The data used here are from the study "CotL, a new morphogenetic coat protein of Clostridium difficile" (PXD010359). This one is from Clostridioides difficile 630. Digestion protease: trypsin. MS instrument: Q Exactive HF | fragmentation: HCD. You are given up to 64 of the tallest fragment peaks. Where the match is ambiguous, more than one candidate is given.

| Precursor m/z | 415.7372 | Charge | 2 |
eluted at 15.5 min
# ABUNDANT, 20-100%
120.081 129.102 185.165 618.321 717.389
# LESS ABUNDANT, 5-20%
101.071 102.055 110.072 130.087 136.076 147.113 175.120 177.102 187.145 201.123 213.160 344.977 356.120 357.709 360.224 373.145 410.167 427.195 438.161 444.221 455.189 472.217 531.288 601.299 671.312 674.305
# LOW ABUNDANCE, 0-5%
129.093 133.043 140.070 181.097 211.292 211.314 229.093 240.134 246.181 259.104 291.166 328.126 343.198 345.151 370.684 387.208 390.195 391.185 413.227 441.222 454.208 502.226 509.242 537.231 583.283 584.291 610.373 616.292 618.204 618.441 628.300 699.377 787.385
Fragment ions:
147.113	y1 +K
246.181	y2 +V
360.224	y3 +N
531.288	y5 +GN
618.321	y6 +S
717.389	y7 +V
213.160	b2 +IV
129.102	y1-H2O
130.087	y1-NH3
343.198	y3-NH3
601.299	y6-NH3
699.377	y7-H2O
185.165	a2
229.093	int(NN)
259.104	int(SGN)
373.145	int(SGNN)
Peptide call: IVSGNNVK 90%
Modified residues: none
Elemental formula: C35H63N11O12
Calculated mass: 829.4658 Da
Precursor error: -7.1 ppm
Bond coverage: 6 of 7
Source protein: Phosphoribosylformylglycinamidine cyclo-ligase (purG, Q18CW2)
Organism: Clostridioides difficile
Measured neutral mass: 829.460 Da